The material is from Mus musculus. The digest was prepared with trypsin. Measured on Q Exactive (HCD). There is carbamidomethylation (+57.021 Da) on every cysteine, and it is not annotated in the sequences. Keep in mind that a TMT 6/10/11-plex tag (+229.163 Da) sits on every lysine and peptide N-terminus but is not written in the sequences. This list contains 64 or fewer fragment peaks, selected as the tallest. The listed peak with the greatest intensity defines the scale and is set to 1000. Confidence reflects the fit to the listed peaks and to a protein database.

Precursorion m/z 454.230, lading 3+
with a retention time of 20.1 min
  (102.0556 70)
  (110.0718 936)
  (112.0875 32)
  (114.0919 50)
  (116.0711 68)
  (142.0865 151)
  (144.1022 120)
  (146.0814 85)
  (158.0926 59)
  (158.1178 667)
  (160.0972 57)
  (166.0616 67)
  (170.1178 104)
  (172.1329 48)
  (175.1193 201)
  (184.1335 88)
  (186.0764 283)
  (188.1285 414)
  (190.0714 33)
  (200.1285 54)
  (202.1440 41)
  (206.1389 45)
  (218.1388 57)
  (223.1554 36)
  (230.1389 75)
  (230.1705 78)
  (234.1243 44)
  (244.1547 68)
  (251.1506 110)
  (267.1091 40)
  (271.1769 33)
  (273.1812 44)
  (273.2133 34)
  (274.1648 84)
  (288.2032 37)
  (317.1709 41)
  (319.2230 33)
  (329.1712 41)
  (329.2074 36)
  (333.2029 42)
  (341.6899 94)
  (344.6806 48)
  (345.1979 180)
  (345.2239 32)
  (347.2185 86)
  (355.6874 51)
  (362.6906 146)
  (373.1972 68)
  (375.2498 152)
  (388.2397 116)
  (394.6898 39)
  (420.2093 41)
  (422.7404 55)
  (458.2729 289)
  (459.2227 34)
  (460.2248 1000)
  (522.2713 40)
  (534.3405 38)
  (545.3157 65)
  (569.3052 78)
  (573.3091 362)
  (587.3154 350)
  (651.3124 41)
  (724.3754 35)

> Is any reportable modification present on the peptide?
Yes, namely oxidation on M7.

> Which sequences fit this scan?
DDLHESM(ox)LR [firm, 99%]

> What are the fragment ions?
102.0556: imm(E), 110.0718: imm(H), 112.0875: imm(R-NH3), 158.0926: y1-NH3, 175.1193: y1, 230.1705: whole tag, 271.1769: y2-NH3, 288.2032: y2, 345.1979: b1, 355.6874: b4++, 362.6906: y6-CH4SO++, 394.6898: y6++, 420.2093: b5++, 458.2729: y4-CH4SO, 460.2248: b2, 522.2713: y4, 545.3157: a3, 573.3091: b3, 587.3154: y5-CH4SO, 651.3124: y5, 724.3754: y6-CH4SO

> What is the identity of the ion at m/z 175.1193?
The m/z 175.1193 peak is y1, meaning the last residue (R), charge 1+.

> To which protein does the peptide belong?
Dystonin (Dst, Q91ZU6), residues 1096 to 1104.

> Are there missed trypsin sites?
Missed cleavages: none.

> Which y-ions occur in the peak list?
y1, y2, y4, y5 and y6.